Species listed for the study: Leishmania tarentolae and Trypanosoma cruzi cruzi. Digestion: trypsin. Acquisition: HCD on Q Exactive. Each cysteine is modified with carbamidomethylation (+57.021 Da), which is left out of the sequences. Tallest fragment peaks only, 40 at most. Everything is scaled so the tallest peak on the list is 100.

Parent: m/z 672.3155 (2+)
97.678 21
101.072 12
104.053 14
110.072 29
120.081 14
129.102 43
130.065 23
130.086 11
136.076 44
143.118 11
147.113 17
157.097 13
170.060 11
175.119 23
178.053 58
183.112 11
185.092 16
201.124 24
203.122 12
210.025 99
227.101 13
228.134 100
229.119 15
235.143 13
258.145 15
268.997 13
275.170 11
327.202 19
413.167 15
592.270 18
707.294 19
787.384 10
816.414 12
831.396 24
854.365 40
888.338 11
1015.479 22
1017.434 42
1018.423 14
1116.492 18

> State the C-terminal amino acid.
That is arginine (R).

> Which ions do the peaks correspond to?
120.081 immonium F
136.076 immonium Y
175.119 y1
228.134 b2
327.202 b3
592.270 y6
707.294 y7
854.365 y8
1017.434 y9
1116.492 y10

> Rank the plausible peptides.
{"INVYFDESSGGR": 0.99}

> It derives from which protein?
Beta tubulin (LtaPh_3308891, A0A640KQN0, Leishmania tarentolae), residues 155 to 166; the same sequence is also encoded elsewhere (other genes: 13).

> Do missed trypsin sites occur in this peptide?
None.